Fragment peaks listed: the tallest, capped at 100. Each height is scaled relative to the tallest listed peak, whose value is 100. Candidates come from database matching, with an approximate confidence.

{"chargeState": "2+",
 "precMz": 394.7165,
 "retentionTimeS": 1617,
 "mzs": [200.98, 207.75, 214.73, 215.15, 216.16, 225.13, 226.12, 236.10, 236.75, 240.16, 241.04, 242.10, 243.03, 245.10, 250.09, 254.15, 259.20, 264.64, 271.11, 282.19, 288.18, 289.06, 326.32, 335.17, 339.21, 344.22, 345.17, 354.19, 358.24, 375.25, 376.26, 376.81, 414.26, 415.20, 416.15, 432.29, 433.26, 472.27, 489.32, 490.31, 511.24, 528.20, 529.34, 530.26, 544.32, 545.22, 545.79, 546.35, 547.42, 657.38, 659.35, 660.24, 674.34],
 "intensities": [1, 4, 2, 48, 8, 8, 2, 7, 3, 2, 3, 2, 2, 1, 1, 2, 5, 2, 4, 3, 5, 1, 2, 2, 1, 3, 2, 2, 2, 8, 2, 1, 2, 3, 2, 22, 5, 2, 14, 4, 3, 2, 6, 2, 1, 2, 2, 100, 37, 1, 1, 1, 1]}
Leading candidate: EIGGGSLR (confident, 98%)
Mods: none | Chemical formula: C32H57N11O12 | Calculated monoisotopic mass: 787.4188 Da | Precursor error: -0.5 ppm | Bonds covered: 5 of 7 | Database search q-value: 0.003
Ion assignments:
a(2): 215.15
b(2)-18: 225.13
y(2)-17: 271.11
b(3)-18: 282.19
y(2): 288.18
y(3): 375.25
y(3) 13C: 376.26
y(4)-17: 415.20
y(4): 432.29
y(4) 13C: 433.26
y(5): 489.32
y(5) 13C: 490.31
y(6)-17: 529.34
y(6)-17 13C: 530.26
y(6): 546.35
y(6) 13C: 547.42

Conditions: The sample was obtained from Arabidopsis thaliana. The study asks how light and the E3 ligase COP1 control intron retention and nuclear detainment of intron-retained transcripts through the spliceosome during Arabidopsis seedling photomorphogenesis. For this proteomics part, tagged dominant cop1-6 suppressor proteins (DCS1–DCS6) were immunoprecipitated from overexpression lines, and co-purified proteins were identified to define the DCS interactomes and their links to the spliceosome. Sample conditions: genotype: DCS5 overexpression (YFP tag); treatment: immunoprecipitation bait DCS5 (YFP tag). Digestion protease: trypsin. MS2 spectra: HCD, acquired on Orbitrap Fusion. Fragments were measured at unit resolution, so match them within 0.5 m/z.